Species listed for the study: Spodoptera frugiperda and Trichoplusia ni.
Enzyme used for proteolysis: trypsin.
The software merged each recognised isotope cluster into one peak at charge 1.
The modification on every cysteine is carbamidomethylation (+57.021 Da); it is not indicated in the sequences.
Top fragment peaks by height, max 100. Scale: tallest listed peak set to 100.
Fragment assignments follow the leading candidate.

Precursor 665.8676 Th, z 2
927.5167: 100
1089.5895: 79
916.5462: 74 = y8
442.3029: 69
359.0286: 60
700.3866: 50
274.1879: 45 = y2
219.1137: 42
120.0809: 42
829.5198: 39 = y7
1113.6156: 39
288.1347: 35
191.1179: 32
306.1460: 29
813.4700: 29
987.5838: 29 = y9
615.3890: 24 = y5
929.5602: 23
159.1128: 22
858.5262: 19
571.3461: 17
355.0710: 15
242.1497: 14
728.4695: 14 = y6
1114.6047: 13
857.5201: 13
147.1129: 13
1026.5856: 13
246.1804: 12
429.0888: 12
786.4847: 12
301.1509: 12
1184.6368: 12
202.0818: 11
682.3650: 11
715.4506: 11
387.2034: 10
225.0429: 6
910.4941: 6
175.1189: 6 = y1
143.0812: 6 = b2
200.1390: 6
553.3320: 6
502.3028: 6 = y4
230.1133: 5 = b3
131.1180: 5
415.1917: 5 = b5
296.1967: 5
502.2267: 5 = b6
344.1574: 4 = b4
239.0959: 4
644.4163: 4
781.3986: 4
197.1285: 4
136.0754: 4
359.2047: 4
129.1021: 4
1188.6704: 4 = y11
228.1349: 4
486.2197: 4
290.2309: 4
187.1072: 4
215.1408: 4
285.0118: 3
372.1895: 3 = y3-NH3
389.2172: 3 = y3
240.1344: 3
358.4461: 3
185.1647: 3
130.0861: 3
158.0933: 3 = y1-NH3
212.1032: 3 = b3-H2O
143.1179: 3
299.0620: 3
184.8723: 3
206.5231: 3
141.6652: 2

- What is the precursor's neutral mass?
  Computed: 1329.721 Da. Method: (m/z − 1.00728) × 2.

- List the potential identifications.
  AASNASTLIIDVR (confidence 0.99)

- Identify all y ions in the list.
  y1, y2, y3, y4, y5, y6, y7, y8, y9 and y11.